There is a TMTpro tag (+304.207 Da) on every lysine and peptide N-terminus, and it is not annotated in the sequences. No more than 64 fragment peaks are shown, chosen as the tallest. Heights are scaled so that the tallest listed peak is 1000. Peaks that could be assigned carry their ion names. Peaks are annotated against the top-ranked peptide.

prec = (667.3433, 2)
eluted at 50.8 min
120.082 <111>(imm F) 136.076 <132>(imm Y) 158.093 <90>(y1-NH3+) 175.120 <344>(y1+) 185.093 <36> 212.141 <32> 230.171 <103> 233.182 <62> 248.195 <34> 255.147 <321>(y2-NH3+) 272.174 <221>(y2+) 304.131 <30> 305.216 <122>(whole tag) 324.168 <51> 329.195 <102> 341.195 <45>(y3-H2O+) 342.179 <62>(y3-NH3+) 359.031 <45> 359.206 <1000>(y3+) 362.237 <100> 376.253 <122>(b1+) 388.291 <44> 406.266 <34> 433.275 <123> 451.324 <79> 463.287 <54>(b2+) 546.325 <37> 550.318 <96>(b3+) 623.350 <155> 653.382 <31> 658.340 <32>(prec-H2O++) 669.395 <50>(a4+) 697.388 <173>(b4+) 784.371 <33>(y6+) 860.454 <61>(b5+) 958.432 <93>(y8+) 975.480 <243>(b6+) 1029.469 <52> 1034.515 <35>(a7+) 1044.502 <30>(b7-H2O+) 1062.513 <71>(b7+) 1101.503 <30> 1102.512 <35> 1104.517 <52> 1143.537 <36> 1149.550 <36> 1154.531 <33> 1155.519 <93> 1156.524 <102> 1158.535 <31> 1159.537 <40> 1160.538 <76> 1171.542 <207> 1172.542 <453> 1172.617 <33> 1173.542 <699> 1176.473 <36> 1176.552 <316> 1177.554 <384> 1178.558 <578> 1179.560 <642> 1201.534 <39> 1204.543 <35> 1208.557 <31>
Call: ASSFYDSPR
Match probability: 0.99
Mods: only the fixed ones
Calculated mass: 1332.6635 Da
Backbone bonds with an ion: 8 of 8
Protein's organism: Mus musculus
Neutral mass: 1332.672 Da

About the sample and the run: organism=Mus musculus. Sample conditions: run type: fraction series; material: cerebellum; fraction: 64. The peptides result from digestion with trypsin. Fragment spectra were generated by HCD and measured on Orbitrap Exploris 480.